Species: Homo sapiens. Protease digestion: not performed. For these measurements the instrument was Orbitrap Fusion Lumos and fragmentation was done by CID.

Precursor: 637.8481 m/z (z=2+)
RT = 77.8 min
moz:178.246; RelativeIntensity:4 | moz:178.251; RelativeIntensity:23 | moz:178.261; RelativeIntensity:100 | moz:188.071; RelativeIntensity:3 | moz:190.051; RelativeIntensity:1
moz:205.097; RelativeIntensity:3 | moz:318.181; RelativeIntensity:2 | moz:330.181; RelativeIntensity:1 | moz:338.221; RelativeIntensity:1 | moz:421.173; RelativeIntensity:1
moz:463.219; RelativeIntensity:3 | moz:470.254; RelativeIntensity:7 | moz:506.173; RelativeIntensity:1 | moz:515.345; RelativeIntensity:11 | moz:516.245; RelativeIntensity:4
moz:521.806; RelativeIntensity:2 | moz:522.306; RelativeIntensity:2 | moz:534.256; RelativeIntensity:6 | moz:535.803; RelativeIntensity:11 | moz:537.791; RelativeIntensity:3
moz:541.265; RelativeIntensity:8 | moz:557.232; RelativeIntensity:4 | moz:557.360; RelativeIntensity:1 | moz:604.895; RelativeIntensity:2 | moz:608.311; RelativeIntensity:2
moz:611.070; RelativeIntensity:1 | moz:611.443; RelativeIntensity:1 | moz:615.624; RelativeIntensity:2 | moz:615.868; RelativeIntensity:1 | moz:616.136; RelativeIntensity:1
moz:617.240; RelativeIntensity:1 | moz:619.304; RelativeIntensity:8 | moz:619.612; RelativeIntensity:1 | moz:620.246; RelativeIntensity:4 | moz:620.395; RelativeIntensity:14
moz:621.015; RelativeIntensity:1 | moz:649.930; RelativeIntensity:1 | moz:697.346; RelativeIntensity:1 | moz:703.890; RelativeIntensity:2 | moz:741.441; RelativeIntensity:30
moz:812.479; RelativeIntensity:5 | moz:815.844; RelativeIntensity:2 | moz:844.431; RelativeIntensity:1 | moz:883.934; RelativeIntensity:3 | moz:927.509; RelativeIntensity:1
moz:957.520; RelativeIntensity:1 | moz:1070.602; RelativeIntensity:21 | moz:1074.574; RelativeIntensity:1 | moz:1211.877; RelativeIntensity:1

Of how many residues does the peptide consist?
Residues: 11.

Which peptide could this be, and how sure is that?
#1 LSFDAPGRLLW - almost certain, 99%

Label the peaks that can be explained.
205.097 -> y1, 318.181 -> y2, 741.441 -> y6, 812.479 -> y7, 927.509 -> y8, 1074.574 -> y9, 537.791 -> y9²⁺, 463.219 -> b4, 534.256 -> b5, 844.431 -> b8, 957.520 -> b9, 1070.602 -> b10, 535.803 -> b10²⁺, 330.181 -> b3-H2O, 516.245 -> b5-H2O, 470.254 -> b9-H2O²⁺, 421.173 -> int SFDA

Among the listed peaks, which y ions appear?
y1, y2, y6, y7, y8 and y9.

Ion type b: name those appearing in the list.
b4, b5, b8, b9 and b10.